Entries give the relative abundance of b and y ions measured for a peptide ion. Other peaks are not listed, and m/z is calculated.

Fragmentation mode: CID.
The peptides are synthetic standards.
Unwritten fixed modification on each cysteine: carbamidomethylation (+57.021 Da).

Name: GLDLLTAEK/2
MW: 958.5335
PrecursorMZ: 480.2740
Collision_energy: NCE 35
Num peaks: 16
147.1128 20 y1
171.1128 160 b2
276.1554 40 y2
286.1397 210 b3
347.1925 130 y3
395.2213 40 y7^2
399.2238 230 b4
448.2402 519 y4
451.7633 10 y8^2
512.3079 370 b5
561.3243 509 y5
613.3555 100 b6
674.4083 260 y6
684.3926 40 b7
789.4352 999 y7
813.4352 110 b8

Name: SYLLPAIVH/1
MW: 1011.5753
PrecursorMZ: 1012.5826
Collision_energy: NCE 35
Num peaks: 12
364.1867 180 b3
368.2292 60 y3
439.2664 10 y4
477.2708 150 b4
536.3191 999 y5
574.3235 20 b5
645.3607 400 b6
649.4032 170 y6
758.4447 370 b7
762.4872 130 y7
857.5131 420 b8
925.5505 20 y8

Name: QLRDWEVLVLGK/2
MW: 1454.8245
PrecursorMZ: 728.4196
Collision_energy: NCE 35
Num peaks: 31
204.1343 30 y2
242.1499 10 b2
314.7232 20 y6^2
317.2183 559 y3
379.2445 10 y7^2
398.2510 60 b3
414.7036 30 b6^2
416.2867 360 y4
464.2378 270 b7^2
472.2842 50 y8^2
513.2780 150 b4
520.7798 490 b8^2
529.3708 220 y5
570.3140 250 b9^2
607.8482 40 y10^2
626.8561 60 b10^2
628.4392 280 y6
655.3668 290 b11^2
664.3903 70 y11^2
699.3573 260 b5
757.4818 90 y7
828.3999 300 b6
927.4683 500 b7
943.5612 150 y8
1040.5524 729 b8
1058.5880 60 y9
1139.6207 999 b9
1214.6892 40 y10
1252.7048 689 b10
1309.7263 430 b11
1327.7732 100 y11

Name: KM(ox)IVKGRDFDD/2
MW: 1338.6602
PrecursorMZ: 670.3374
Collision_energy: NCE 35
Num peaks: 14
396.1401 74 y3
472.7709 222 b8^2
476.2302 111 y8^2
488.2901 37 b4
532.7722 74 y9^2
546.3051 111 b9^2
603.8186 777 b10^2
606.2899 999 y10^2
616.3851 74 b5
724.2897 259 y6
852.3846 148 y7
944.5346 74 b8
951.4531 185 y8
1064.5371 148 y9

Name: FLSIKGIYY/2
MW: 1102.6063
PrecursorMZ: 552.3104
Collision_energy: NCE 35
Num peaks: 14
182.0812 190 y1
261.1598 310 b2
345.1445 260 y2
348.1918 50 b3
461.2758 80 b4
478.7762 20 y8^2
515.2500 60 y4
589.3708 50 b5
643.3450 80 y5
756.4291 70 y6
759.4763 290 b7
843.4611 999 y7
922.5397 460 b8
956.5452 20 y8

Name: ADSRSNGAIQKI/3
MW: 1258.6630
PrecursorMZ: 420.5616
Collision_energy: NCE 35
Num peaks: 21
132.1019 166 y1
187.0713 208 b2
251.1734 291 y4^2
260.1969 83 y2
286.6920 83 y5^2
315.2027 125 y6^2
316.1433 42 b6^2
372.2242 166 y7^2
380.1726 500 b8^2
388.2554 666 y3
436.7147 166 b9^2
493.7907 125 y9^2
501.3395 999 y4
537.3067 916 y10^2
564.7914 500 b11^2
572.3766 83 y5
594.8202 291 y11^2
629.3981 83 y6
688.3009 83 b7
743.4410 42 y7
759.3380 166 b8

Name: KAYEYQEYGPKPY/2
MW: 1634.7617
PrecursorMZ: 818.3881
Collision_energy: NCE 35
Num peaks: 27
279.1339 420 y2
363.2027 50 b3
407.2289 20 y3
456.7085 20 b7^2
492.2453 80 b4
504.2816 80 y4
561.3031 240 y5
566.7509 10 b9^2
637.2904 100 y10^2
655.3086 170 b5
679.3248 70 b11^2
718.8221 70 y11^2
724.3665 430 y6
727.8512 230 b12^2
754.3406 40 y12^2
783.3672 140 b6
853.4091 170 y7
912.4098 380 b7
981.4677 140 y8
1075.4731 549 b8
1132.4945 509 b9
1144.5310 490 y9
1229.5474 70 b10
1273.5735 190 y10
1357.6423 999 b11
1436.6368 310 y11
1507.6740 290 y12

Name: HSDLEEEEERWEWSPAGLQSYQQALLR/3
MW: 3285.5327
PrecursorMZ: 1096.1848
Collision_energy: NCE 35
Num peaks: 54
340.1252 20 b3
401.2871 40 y3
453.2092 60 b4
472.3242 70 y4
553.8013 50 y9^2
582.2518 120 b5
600.3828 80 y5
627.7653 80 b10^2
638.8541 10 y11^2
711.2944 100 b6
720.8049 70 b11^2
722.8990 490 y13^2
728.4413 180 y6
766.4150 180 y14^2
785.3262 330 b12^2
840.3370 80 b7
859.4547 100 y15^2
878.3659 400 b13^2
891.5047 220 y7
921.8819 769 b14^2
923.9760 30 y16^2
969.3796 120 b8
970.4083 160 b15^2
978.5367 460 y8
1005.9269 370 b16^2
1034.4376 290 b17^2
1106.5953 340 y9
1155.0089 340 b19^2
1159.5874 430 y19^2
1198.5249 110 b20^2
1219.6793 130 y10
1224.1088 260 y20^2
1254.5233 70 b10
1276.7008 330 y11
1280.0566 100 b21^2
1288.6300 280 y21^2
1344.0858 210 b22^2
1347.7379 130 y12
1353.1514 410 y22^2
1408.1151 30 b23^2
1417.6726 340 y23^2
1440.6027 40 b11
1443.6337 90 b24^2
1444.7906 759 y13
1474.2147 639 y24^2
1500.1758 150 b25^2
1531.8228 999 y14
1556.7178 210 b26^2
1569.6453 120 b12
1575.2441 629 y26^2
1717.9020 130 y15
1755.7245 120 b13
1842.7566 120 b14
1846.9446 40 y16